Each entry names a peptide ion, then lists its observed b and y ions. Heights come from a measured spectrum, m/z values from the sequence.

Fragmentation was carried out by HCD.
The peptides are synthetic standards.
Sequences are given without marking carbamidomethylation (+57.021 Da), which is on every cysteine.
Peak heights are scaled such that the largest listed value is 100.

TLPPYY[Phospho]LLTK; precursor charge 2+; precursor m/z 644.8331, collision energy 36
1074.527  26 "y8"
977.474  31 "y7"
928.422  6 "b7"
880.422  4 "y6"
537.767  100 "y8^2"
489.241  36 "y7^2"
474.329  4 "y4"
361.245  4 "y3"
248.160  25 "y2"
215.139  10 "b2"
147.113  26 "y1"

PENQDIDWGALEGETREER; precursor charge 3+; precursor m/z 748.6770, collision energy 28
1126.480  2 "b10"
1073.985  33 "y18^2"
1035.456  2 "b18^2"
1009.464  100 "y17^2"
1005.460  2 "y8"
970.935  7 "b17^2"
952.443  23 "y16^2"
888.413  54 "y15^2"
876.417  2 "y7"
830.900  45 "y14^2"
812.342  11 "b7"
774.358  56 "y13^2"
716.844  72 "y12^2"
697.315  6 "b6"
690.353  2 "y5"
623.805  21 "y11^2"
595.294  4 "y10^2"
584.231  17 "b5"
559.775  3 "y9^2"
503.233  2 "y8^2"
469.204  10 "b4"
438.712  10 "y7^2"
345.680  6 "y5^2"
341.146  17 "b3"
304.162  16 "y2"
227.103  46 "b2"
175.119  7 "y1"

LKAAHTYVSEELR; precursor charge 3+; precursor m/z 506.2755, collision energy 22
996.500  5 "y8"
895.452  8 "y7"
884.499  2 "b8"
785.430  3 "b7"
732.389  26 "y6"
702.367  20 "y12^2"
638.320  100 "y11^2"
633.320  44 "y5"
622.367  2 "b6"
615.312  10 "b11^2"
602.801  5 "y10^2"
567.283  9 "y9^2"
550.790  3 "b10^2"
546.288  7 "y4"
521.319  11 "b5"
498.753  6 "y8^2"
486.269  5 "b9^2"
442.753  29 "b8^2"
417.246  4 "y3"
393.219  21 "b7^2"
317.164  2 "y5^2"
311.687  9 "b6^2"
288.203  9 "y2"
261.163  4 "b5^2"
242.186  11 "b2"
175.119  2 "y1"

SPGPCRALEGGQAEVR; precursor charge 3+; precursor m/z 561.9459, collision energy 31
1082.505  2 "b11"
968.462  2 "b9"
958.495  1 "y9"
845.411  12 "y8"
839.419  2 "b8"
798.899  6 "y15^2"
750.373  100 "y14^2"
721.862  35 "y13^2"
716.369  20 "y7"
673.336  4 "y12^2"
659.347  4 "y6"
605.785  2 "b12^2"
602.326  3 "y5"
593.320  2 "y11^2"
484.735  4 "b9^2"
474.267  11 "y4"
420.213  3 "b8^2"
403.230  4 "y3"
363.671  2 "b7^2"
274.187  15 "y2"
242.114  5 "b3"
185.092  12 "b2"
175.119  4 "y1"